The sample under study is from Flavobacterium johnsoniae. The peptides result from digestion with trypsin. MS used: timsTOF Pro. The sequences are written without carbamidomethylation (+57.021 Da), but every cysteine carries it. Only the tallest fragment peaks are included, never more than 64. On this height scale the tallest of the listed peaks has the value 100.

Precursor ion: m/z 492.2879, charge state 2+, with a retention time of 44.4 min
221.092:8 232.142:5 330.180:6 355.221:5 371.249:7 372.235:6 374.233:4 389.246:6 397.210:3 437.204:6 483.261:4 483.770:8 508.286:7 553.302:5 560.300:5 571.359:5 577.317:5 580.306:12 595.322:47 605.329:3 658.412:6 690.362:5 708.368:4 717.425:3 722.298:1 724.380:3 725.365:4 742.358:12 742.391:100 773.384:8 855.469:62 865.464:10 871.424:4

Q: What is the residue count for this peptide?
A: Residue count: 8.

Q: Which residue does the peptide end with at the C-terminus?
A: Arginine, written R.

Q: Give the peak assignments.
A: {"232.142": "y2", "508.286": "y4", "595.322": "y5", "742.391": "y6", "855.469": "y7", "577.317": "y5-H2O", "724.380": "y6-H2O", "725.365": "y6-NH3", "371.249": "b3-H2O", "372.235": "b3-NH3", "571.359": "b5-H2O", "483.770": "prec-NH3++", "221.092": "int. YG"}

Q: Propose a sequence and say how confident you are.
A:
* KLFSIYGR	near certain, 99%

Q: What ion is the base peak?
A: m/z 742.391 is identified as y6, representing the last 6 residues (FSIYGR), charge 1+.

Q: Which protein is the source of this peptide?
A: Uncharacterized protein (Fjoh_0344, A5FN39), residues 160 to 167.

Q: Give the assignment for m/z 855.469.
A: Peak m/z 855.469 -> y7: the last 7 residues (LFSIYGR), charge 1+.

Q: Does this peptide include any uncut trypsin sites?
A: 1; cleavage was missed after K1.